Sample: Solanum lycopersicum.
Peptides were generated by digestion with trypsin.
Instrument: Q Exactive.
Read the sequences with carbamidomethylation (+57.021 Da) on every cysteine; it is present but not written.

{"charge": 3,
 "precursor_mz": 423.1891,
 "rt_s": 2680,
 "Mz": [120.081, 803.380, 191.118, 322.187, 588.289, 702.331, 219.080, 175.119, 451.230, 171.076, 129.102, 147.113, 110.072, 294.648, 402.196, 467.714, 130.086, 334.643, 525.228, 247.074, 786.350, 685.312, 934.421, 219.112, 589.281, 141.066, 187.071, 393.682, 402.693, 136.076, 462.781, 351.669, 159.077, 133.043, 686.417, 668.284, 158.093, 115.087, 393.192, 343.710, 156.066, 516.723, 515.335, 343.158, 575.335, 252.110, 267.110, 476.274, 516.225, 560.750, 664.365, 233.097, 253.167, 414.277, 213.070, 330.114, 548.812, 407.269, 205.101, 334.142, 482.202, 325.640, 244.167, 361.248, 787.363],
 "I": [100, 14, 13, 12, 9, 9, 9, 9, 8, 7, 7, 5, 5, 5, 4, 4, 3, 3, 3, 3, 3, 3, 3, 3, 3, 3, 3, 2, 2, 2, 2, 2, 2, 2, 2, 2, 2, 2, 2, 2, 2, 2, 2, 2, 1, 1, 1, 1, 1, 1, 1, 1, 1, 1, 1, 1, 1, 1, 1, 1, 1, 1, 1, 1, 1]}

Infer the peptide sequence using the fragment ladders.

With m/z 423.1891 and charge 3+, the precursor has a neutral mass of 1266.545 Da.

y ladder (C-terminus first), start = water + proton (19.018):
y1 175.119: +156.101 = R
y2 322.187: +147.068 = F
y3 451.230: +129.043 = E
y4 588.289: +137.059 = H
y5 702.331: +114.042 = N
y6 803.380: +101.049 = T
y7 934.421: +131.041 = M
Last y ion to MH+: 333.13 = a mass that would fit F + W, or M(+15.99) + W

b series, reading in from the N-terminus, initial value a proton (1.007):
b2 219.112: +218.105 = a mass that would fit A + F
b3 334.142: +115.030 = D

Putting the steps together: <gap 218.105>DMTNHEFR. This is not a full sequence.

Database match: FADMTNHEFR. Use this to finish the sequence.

The gap of 218.105 is FA, calculated 218.106.
The peptide's calculated mass is 1266.545 Da.

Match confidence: 0.99
Marked peaks: [(110.072, "H immonium"), (120.081, "F immonium"), (158.093, "y1-NH3"), (159.077, "internal AD-CO"), (175.119, "y1"), (187.071, "internal AD"), (191.118, "a2"), (205.101, "internal MT-CO"), (219.080, "internal DM-CO"), (219.112, "b2"), (233.097, "internal MT"), (247.074, "internal DM"), (252.110, "internal NH"), (267.110, "internal HE"), (294.648, "y4 2+"), (322.187, "y2"), (334.142, "b3"), (343.158, "y5-NH3 2+"), (351.669, "y5 2+"), (393.192, "y6-H2O 2+"), (393.682, "y6-NH3 2+"), (402.196, "y6 2+"), (451.230, "y3"), (467.714, "y7 2+"), (482.202, "internal TNHE"), (516.225, "y8-H2O 2+"), (516.723, "y8-H2O 2+ isotope"), (525.228, "y8 2+"), (560.750, "y9 2+"), (588.289, "y4"), (685.312, "y5-NH3"), (702.331, "y5"), (786.350, "y6-NH3"), (803.380, "y6"), (934.421, "y7")]